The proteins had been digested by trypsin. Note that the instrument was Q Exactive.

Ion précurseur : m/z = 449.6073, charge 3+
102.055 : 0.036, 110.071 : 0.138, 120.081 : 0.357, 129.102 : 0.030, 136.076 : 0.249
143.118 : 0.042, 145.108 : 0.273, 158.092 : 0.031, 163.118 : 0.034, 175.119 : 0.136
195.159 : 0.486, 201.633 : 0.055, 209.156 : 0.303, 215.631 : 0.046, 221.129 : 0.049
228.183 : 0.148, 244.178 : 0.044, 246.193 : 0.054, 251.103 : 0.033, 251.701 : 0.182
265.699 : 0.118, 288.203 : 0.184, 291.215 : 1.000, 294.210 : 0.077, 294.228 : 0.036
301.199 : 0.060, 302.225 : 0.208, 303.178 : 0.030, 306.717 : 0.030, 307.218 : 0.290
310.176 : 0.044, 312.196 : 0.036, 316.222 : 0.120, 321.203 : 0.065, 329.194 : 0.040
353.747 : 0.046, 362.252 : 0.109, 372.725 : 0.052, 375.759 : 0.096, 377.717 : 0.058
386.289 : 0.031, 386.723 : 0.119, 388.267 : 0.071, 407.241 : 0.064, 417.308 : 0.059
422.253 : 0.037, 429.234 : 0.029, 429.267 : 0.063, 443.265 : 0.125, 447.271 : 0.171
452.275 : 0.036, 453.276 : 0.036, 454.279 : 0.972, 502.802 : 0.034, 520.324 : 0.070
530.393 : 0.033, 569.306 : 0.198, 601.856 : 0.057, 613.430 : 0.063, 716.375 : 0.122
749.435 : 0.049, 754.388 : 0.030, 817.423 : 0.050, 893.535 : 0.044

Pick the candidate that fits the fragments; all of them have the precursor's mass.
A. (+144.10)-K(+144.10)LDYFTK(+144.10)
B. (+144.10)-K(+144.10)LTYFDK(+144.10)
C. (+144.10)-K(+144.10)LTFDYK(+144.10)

Answer: C
How many b and y ions match? 6 for A, 8 for B and 12 for C.

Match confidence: 99%
Assigned peaks: y(1) = 291.215 | y(2) = 454.279 | imm(F) = 120.081 | b(1)^2 = 209.156 | b(3)-18^2 = 307.218 | intact tag = 145.108 | imm(Y) = 136.076 | y(3) = 569.306 | b(5)^2 = 447.271 | y(4) = 716.375 | b(3)^2 = 316.222 | b(2)^2 = 265.699 | b(3)-18 = 613.430 | b(1) = 417.308 | y(5) = 817.423 | b(5) = 893.535 | b(2) = 530.393